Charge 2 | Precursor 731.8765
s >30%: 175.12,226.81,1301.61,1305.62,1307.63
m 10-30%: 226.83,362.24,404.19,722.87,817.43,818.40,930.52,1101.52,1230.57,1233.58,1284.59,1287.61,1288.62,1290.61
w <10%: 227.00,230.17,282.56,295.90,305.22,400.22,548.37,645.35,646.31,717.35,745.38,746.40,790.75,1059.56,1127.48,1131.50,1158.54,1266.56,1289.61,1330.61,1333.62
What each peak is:
175.12 → y1+ +R
404.19 → y3+ +ND
646.31 → y5+ +LE
717.35 → y6+ +A
818.40 → y7+ +T
1101.52 → y10+ +PGE
362.24 → b1+ +(tmtpro)-G
645.35 → b4+ +PGE
746.40 → b5+ +T
817.43 → b6+ +A
930.52 → b7+ +L
1059.56 → b8+ +E
1288.62 → b10+ +ND
722.87 → precursor-H2O++
305.22 → intact tag
Top candidate: (tmtpro)-GPGETALENDR, probability 99%
PTMs: a TMTpro tag on the N-terminus | Molecular formula: C54[13C]7H100N16[15N]2O23 | Mass error: +0.0 ppm | Explained intensity: 33% | Bond coverage: 7 of 10 | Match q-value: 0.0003 | Taxon: Bdellovibrio bacteriovorus | Measured neutral mass: 1461.738 Da | Order not shown by the fragments: P2-E4, N9-D10

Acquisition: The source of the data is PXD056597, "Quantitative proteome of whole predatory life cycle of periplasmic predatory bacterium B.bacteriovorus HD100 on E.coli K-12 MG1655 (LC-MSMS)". The origin of the sample is Bdellovibrio bacteriovorus HD100. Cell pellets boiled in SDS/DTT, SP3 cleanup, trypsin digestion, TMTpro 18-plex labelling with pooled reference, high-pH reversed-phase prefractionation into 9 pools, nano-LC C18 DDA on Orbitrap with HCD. Recorded for this sample: strain: HD100 and K-12 MG1655; material: cell pellet; genotype: wild type; medium: Ca/HEPES buffer. Proteolysis was carried out with trypsin. MS used: Orbitrap Fusion Lumos.